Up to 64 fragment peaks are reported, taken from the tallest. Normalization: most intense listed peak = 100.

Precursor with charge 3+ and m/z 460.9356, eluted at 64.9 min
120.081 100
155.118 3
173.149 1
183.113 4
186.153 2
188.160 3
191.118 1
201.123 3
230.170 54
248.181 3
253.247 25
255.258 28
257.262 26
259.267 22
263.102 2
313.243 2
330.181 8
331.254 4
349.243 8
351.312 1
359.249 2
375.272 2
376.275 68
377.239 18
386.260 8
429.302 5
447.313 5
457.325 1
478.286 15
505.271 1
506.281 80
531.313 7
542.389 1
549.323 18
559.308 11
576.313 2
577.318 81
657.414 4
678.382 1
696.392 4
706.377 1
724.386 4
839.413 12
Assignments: no ion series assigned
ID: unknown

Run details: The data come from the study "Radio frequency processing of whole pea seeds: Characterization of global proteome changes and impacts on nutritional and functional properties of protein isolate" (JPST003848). Sample organism: Lathyrus oleraceus subsp. oleraceus. Experimental condition: material: seed protein isolate. The enzyme used for digestion was trypsin. Instrument for these spectra: Q Exactive.